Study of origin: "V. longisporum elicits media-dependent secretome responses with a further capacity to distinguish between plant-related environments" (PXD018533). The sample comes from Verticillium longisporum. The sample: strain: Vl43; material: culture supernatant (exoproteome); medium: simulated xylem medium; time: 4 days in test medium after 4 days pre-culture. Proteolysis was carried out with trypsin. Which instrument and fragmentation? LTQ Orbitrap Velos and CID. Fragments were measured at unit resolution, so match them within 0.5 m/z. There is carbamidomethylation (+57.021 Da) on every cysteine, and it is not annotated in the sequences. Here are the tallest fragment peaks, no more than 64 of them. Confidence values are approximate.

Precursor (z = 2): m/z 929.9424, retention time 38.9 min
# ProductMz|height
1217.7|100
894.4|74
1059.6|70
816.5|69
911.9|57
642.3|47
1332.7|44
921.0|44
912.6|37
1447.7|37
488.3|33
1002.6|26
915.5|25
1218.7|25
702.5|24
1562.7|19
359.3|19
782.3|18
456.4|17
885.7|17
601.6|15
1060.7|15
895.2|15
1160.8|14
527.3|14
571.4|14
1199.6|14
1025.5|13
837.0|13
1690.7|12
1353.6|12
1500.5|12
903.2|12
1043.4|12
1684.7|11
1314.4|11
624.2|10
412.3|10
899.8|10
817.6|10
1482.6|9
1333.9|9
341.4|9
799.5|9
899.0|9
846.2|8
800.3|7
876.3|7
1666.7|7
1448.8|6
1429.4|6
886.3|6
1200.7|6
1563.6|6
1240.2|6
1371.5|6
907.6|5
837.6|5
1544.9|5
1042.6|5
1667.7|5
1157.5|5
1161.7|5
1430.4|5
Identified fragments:
y3 +ALR	359.3
y4 +E	488.3
y5 +L	601.6
y6 +T	702.5
y7 +N	816.5
y8 +V	915.5
y9 +S	1002.6
y10 +G	1059.6
y11 +T	1160.8
y12 +G	1217.7
y13 +N[Deamidated]	1332.7
y14 +D	1447.7
y15 +D	1562.7
y17 +GA	1690.7
y17++	846.2
y18++ +P	894.4
b5	412.3
b6 +D	527.3
b7 +N[Deamidated]	642.3
b12	1043.4
b13 +N	1157.5
b15 +TL	1371.5
b16 +E	1500.5
b18 +AL	1684.7
y3-H2O	341.4
y7-NH3	799.5
y10-NH3	1042.6
y12-H2O	1199.6
y15-H2O	1544.9
y17-H2O++	837.0
y18-H2O++	885.7
b7-H2O	624.2
b12-H2O	1025.5
b15-H2O	1353.6
b16-H2O	1482.6
b18-H2O	1666.7
b9-H2O or y15++	782.3
p-H2O++	921.0
y7 isotope	817.6
y10 isotope	1060.7
y11 isotope	1161.7
y12 isotope	1218.7
y13 isotope	1333.9
y14 isotope	1448.8
y15 isotope	1563.6
Peptide call: APGADDN[Deamidated]GTGSVNTLEALR
Probability correct: 0.99
Modified residues: deamidation on N7 | Molecular formula: C75H123N23O32 | Theoretical neutral mass: 1857.8704 Da | Error: -0.1 ppm | Share of listed intensity explained: 80% | Bonds covered: 16 of 18 | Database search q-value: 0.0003